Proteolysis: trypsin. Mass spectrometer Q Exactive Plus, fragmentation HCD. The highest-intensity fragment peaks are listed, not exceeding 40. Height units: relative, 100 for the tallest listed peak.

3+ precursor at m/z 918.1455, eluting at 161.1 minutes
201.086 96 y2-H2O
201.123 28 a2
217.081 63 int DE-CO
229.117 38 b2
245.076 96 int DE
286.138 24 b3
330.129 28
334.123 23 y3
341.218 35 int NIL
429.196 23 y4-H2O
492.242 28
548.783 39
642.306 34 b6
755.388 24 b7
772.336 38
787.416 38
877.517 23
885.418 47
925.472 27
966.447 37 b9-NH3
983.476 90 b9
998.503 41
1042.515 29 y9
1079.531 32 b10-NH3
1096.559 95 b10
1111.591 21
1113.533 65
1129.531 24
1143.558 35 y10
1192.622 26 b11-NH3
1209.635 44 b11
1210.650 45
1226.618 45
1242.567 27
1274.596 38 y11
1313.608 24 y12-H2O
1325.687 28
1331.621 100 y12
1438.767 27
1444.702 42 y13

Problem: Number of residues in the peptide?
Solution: Residues: 25.

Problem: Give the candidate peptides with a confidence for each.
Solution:
#1 IDGVEQLNNILVIGMTNRPDLIDEA [high]

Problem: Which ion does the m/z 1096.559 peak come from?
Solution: m/z 1096.559 = b10; the first 10 residues (IDGVEQLNNI), charge 1+.

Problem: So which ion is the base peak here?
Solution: m/z 1331.621 is assigned as y12, that is, the last 12 residues (GMTNRPDLIDEA), charge 1+.

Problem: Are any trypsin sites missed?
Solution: No missed sites.